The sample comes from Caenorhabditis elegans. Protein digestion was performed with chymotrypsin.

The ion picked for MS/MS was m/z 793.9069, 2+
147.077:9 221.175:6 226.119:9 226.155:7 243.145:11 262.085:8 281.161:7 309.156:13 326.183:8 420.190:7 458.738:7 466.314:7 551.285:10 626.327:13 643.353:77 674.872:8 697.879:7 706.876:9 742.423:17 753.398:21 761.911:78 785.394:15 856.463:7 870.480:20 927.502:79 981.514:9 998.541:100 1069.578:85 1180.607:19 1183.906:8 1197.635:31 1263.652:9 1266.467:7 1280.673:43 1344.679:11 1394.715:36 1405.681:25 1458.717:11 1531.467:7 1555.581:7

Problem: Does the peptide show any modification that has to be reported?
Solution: Yes. To report: oxidation on M3.

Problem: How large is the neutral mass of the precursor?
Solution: 1585.799 Da [(m/z − 1.00728) × 2].

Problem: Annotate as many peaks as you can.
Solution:
- 147.077: y1 +Q
- 643.353: y6
- 742.423: y7 +V
- 870.480: y8 +Q
- 927.502: y9 +G
- 998.541: y10 +A
- 1069.578: y11 +A
- 1344.679: y13 +M[Oxidation]Q
- 1458.717: y14 +N
- 243.145: b2 +KN
- 626.327: y6-NH3
- 981.514: y10-NH3
- 1280.673: y13-CH4SO
- 1394.715: y14-CH4SO
- 226.119: b2-NH3
- 326.183: b3-CH4SO
- 761.911: precursor-CH4SO(2+)
- 785.394: precursor-NH3(2+)
- 262.085: internal-NM[Oxidation]

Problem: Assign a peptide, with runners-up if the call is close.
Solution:
1. KNM[Oxidation]QAAGQVPRGSVQ 99%

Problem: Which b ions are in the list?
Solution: b2.

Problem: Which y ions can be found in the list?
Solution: y1, y6, y7, y8, y9, y10, y11, y13 and y14.